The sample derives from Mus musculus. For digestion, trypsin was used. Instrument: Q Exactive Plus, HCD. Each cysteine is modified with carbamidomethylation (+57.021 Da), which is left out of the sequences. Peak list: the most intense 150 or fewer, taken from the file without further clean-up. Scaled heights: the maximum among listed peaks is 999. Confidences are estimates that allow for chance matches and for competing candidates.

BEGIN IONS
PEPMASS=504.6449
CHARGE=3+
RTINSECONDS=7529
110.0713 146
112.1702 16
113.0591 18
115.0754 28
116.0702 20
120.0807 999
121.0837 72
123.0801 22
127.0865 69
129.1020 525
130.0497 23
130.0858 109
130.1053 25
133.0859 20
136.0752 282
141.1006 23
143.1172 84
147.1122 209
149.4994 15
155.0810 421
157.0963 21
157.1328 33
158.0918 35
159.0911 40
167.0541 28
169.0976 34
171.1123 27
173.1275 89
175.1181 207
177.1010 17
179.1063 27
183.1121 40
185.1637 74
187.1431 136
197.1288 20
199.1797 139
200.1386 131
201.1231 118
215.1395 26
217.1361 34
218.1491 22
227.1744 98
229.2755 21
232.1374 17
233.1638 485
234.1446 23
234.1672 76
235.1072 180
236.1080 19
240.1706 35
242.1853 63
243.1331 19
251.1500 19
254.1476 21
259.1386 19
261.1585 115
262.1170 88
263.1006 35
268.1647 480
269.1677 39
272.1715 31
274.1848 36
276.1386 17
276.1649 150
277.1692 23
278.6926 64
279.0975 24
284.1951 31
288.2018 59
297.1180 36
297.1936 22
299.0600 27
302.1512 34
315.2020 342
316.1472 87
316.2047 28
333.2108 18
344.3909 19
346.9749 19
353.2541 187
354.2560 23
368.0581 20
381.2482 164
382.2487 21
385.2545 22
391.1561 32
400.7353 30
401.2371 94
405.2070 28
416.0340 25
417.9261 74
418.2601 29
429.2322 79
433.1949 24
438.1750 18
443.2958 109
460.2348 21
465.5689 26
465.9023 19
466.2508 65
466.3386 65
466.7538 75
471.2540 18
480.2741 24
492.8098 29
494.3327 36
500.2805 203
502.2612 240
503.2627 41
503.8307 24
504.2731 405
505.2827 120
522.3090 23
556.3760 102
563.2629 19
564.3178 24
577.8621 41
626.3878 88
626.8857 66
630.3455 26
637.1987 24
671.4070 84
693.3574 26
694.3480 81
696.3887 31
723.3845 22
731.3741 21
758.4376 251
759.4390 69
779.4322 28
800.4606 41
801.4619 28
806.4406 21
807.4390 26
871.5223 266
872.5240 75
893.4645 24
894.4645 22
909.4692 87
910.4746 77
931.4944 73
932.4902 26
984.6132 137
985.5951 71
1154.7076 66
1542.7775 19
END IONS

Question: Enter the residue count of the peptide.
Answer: Residue count: 14.

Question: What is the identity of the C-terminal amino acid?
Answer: Lysine, written K.

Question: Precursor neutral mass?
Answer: That works out to 1510.913 Da: (m/z − 1.00728) × 3.

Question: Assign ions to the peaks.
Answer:
y1 +K: 147.1122
y2 +A: 218.1491
y3 +P: 315.2020
y4 +K: 443.2958
y5 +I: 556.3760
y5++: 278.6926
y6 +D: 671.4070
y7 +S: 758.4376
y8 +L: 871.5223
y9 +I: 984.6132
y9++: 492.8098
y11 +GL: 1154.7076
y11++: 577.8621
y12++ +P: 626.3878
y12+++: 417.9261
b2 +IF: 261.1585
y1-H2O: 129.1020
y1-NH3: 130.0858
y2-H2O: 200.1386
y2-NH3: 201.1231
y3-H2O: 297.1936
a2: 233.1638
PGL internal: 268.1647
GLI internal: 284.1951
FPG internal: 302.1512
LSD internal: 316.1472
PGLI internal: 381.2482
ILSD internal: 429.2322
PGLIL internal: 494.3327
immonium F: 120.0807
immonium F isotope: 121.0837
y1-H2O isotope: 130.1053
a2 isotope: 234.1672
PGL internal isotope: 269.1677
y3 isotope: 316.2047
PGLI internal isotope: 382.2487
y12+++ isotope: 418.2601
y12++ isotope: 626.8857
y7 isotope: 759.4390
y8 isotope: 872.5240

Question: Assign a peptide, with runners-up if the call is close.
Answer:
#1 IFPGLILSDIKPAK [99%]